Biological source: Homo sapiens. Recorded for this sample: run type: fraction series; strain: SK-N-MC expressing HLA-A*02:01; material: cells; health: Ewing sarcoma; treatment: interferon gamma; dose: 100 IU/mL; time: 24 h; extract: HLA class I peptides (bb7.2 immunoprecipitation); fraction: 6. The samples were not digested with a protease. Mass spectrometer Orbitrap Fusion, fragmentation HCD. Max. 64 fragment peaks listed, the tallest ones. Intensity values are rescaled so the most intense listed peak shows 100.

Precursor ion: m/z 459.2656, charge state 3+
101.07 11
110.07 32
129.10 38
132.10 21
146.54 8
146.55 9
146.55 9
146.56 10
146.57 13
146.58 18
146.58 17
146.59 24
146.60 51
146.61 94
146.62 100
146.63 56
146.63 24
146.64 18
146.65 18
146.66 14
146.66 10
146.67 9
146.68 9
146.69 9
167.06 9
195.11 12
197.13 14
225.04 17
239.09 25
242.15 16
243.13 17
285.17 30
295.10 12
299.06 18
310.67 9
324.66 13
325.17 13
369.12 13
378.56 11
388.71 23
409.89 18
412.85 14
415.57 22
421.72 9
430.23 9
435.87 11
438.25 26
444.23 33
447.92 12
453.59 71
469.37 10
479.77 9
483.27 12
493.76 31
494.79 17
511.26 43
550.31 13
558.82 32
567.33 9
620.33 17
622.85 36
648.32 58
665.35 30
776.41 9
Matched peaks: y(1) 132.10, b(2) 285.17, b(4) 511.26, b(5) 648.32, b(5)^2 324.66, b(6) 776.41, b(6)^2 388.71, b(7)^2 438.25, b(8)^2 494.79, b(9)^2 558.82, b(10)^2 622.85, y(2)-H2O 242.15, y(2)-NH3 243.13, b(9)-NH3^2 550.31, a(4) 483.27, a(5) 620.33, prec-NH3^3 453.59, imm Q 101.07, imm H 110.07
Leading candidate: RQPEHKVLQQL [99%]
Precursor error: +1.3 ppm | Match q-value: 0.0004 | Protein's organism: Homo sapiens | Observed mass: 1374.775 Da | Order not fixed by the main ion series: R1-Q2, P3-E4